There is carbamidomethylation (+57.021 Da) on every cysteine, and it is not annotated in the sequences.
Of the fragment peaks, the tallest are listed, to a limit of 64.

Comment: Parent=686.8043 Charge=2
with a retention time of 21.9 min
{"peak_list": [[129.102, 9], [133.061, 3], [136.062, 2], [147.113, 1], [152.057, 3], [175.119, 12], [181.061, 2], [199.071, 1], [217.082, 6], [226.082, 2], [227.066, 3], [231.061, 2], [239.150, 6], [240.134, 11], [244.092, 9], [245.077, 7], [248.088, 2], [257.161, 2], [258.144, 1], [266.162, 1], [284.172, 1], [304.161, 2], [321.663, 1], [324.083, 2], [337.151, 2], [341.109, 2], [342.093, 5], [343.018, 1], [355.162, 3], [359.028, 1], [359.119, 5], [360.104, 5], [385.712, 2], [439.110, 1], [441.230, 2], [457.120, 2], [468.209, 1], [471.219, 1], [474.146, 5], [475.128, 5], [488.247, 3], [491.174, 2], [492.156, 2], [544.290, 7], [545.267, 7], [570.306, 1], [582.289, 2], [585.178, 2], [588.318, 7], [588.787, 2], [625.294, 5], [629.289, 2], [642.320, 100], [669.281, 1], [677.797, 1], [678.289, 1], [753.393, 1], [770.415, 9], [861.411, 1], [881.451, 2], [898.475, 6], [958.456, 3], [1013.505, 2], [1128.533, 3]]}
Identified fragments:
175.119	y1+
304.161	y2+
488.247	y4+
545.267	y5+
642.320	y6+
321.663	y6++
770.415	y7+
385.712	y7++
898.475	y8+
1013.505	y9+
1128.533	y10+
629.289	y11++
245.077	b2+
360.104	b3+
475.128	b4+
471.219	y4-NH3+
625.294	y6-NH3+
753.393	y7-NH3+
881.451	y8-NH3+
441.230	y8-NH3++
227.066	b2-H2O+
342.093	b3-H2O+
457.120	b4-H2O+
585.178	b5-H2O+
217.082	a2+
677.797	parent-H2O++
678.289	parent-NH3++
231.061	int(DD)
244.092	int(DQ)
257.161	int(QK)
359.119	int(DDQ)
468.209	int(PGPSE)
Peptide call: DQ(+0.98)DDQKPGPSER (confidence 0.85); or DQDDQKPGPSER via the M+1 peak (confidence 0.10)
A deamidated peptide is hard to tell from a heavier isotope of the unmodified one.
PTMs: deamidation on Q2 | Matched intensity: 70% | Protein match: Scaffold attachment factor B1 (SAFB, Q15424) | Position in protein: 538-549 | Species: Homo sapiens

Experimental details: Derived from Homo sapiens. Conditions of this sample: clinical group: histologically normal; time: fetal; material: brain; extract: basic reversed-phase peptide fractionation; method: basic reversed-phase fractionation, LTQ Orbitrap Elite; fraction: 22. Digest: trypsin. Tandem mass spectra were obtained by HCD.